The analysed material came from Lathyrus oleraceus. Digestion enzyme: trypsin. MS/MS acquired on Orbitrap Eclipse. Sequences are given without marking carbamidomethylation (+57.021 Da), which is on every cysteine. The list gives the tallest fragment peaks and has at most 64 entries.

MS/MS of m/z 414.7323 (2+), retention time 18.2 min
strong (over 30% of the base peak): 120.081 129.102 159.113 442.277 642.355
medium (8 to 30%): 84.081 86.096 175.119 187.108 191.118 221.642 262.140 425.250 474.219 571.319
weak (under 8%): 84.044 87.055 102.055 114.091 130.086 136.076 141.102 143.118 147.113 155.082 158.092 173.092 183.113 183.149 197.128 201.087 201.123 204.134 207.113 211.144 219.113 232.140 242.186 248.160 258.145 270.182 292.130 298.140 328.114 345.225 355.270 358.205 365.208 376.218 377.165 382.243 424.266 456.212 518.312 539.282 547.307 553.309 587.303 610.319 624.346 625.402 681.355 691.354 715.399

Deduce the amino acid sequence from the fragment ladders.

The neutral mass is 827.450 Da for the 2+ precursor at m/z 414.7323.

For the y series, read from the C-terminus and start from water plus a proton (19.018):
y1 175.119: +156.101 = R
y2 232.140: +57.021 = G
y3 345.225: +113.085 = L/I
y4 442.277: +97.052 = P
y5 571.319: +129.042 = E
y6 642.355: +71.036 = A
Mass difference, last y ion to MH+: 186.10 = tentatively S + V, order unknown

b ladder, starting at 1.007 for a proton, read from the N-terminus:
b2 187.108: +186.101 = tentatively S + V, order unknown
b3 258.145: +71.037 = A

Putting the steps together: [186.101 Da]AEPLGR. This is not a full sequence. Mass does not tell L from I, so L stands for either.

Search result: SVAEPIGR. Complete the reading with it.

The gap of 186.101 is SV, calculated 186.100.
Whole peptide: calculated 827.450 Da, measured 827.450.

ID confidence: 99%
Interpreted peaks:
- imm(E-H2O), 84.044
- imm(L/I), 86.096
- imm(E), 102.055
- y1-NH3, 158.092
- a2, 159.113
- AE-CO internal, 173.092
- y1, 175.119
- PI-CO internal, 183.149
- b2, 187.108
- AE internal, 201.087
- PI internal, 211.144
- y4 2+, 221.642
- y2, 232.140
- b3, 258.145
- AEP internal, 298.140
- y3, 345.225
- y4-H2O, 424.266
- y4-NH3, 425.250
- y4, 442.277
- y5-H2O, 553.309
- y5, 571.319
- y6-H2O, 624.346
- y6, 642.355
Looks chimeric with: IKIPDDK [z=2] - y1 147.113, b2 242.186, y2 262.140, b3 355.270, y3 377.165, y4 474.219, y5 587.303, y6 715.399